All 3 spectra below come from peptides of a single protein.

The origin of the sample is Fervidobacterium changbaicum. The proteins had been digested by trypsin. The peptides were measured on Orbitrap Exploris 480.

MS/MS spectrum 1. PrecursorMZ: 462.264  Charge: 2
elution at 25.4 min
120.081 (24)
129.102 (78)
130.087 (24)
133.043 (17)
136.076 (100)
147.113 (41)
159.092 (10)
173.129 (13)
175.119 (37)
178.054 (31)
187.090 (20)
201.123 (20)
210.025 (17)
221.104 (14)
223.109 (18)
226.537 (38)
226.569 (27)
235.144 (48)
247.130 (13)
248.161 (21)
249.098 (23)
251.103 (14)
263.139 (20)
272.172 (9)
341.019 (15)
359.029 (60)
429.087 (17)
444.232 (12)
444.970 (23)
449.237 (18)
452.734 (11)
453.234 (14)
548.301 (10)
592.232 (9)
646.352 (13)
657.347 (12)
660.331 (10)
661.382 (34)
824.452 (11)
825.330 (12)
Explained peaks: 147.113: y1, 449.237: y4, 548.301: y5, 661.382: y6, 824.452: y7, 263.139: b2, 129.102: y1-H2O, 130.087: y1-NH3, 235.144: a2, 136.076: imm(Y)
Possible sequences:
* VYIVSQSK	0.99

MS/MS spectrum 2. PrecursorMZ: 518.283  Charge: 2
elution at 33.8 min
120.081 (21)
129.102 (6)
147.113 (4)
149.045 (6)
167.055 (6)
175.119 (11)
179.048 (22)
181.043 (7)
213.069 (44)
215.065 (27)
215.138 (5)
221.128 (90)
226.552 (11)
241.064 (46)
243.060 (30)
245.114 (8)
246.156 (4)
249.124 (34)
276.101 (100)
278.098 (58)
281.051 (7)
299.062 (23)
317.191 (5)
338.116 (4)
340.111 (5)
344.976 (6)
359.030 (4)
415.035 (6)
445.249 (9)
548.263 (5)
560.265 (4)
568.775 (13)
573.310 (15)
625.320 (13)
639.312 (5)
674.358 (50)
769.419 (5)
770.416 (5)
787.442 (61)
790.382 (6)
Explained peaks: 175.119: y1, 246.156: y2, 317.191: y3, 445.249: y4, 573.310: y5, 674.358: y6, 787.442: y7, 249.124: b2, 770.416: y7-NH3, 221.128: a2, 120.081: imm(F)
Possible sequences:
* TFLTQQAAR	0.99

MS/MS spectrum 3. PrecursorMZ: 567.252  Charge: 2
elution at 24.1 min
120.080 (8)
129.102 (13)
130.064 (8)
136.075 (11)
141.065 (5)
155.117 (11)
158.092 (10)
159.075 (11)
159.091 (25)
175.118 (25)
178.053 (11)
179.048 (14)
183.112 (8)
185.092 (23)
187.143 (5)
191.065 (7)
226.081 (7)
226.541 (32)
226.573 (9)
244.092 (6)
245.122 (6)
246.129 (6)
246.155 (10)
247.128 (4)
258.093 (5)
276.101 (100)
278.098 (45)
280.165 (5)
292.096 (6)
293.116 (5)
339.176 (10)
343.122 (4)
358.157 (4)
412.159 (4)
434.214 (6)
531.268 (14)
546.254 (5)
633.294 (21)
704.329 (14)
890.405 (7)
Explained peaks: 175.118: y1, 246.155: y2, 546.254: y5, 633.294: y6, 704.329: y7, 890.405: y8, 244.092: b2, 158.092: y1-NH3, 226.081: b2-H2O, 412.159: b3-H2O, 159.091: imm(W)
Possible sequences:
* ENWASANDAR	0.99

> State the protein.
Phosphotransferase (CBS1_00655, A0AAE5XC92).

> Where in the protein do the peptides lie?
TFLTQQAAR (77-85), ENWASANDAR (209-218), VYIVSQSK (285-292).

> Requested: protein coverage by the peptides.
The peptides cover 27 of the 773 residues, i.e. 3%.